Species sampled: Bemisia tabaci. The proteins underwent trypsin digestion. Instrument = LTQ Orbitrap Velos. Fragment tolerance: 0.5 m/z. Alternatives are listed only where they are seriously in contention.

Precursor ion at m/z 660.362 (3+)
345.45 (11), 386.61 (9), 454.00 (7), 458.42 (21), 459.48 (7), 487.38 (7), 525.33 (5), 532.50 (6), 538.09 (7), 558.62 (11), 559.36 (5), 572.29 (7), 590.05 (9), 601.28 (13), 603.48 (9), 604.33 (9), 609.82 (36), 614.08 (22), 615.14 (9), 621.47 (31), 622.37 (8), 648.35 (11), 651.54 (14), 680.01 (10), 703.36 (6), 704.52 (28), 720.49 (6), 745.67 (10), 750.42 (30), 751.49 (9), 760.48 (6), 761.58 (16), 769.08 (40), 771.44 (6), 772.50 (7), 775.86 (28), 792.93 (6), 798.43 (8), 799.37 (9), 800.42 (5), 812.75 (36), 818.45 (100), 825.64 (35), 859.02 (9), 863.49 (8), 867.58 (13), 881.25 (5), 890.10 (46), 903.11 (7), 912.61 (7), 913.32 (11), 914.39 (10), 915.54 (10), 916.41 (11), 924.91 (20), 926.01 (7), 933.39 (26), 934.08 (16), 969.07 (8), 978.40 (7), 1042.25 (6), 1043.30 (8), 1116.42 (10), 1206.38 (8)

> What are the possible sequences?
ISELESTKLDIEYLVAR
How sure: 99%

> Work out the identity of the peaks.
345.45 (y3+) | 458.42 (y4+) | 459.48 (y4+ isotope) | 572.29 (b5+) | 603.48 (y5-H2O+) | 621.47 (y5+) | 622.37 (y5+ isotope) | 680.01 (b12++) | 704.52 (y12++) | 750.42 (y6+) | 751.49 (y6+ isotope) | 760.48 (b7+) | 761.58 (b13++) | 769.08 (y13++) | 825.64 (y14++) | 863.49 (y7+) | 867.58 (b15++) | 881.25 (y15-H2O++) | 890.10 (y15++) | 903.11 (b16++) | 933.39 (y16++)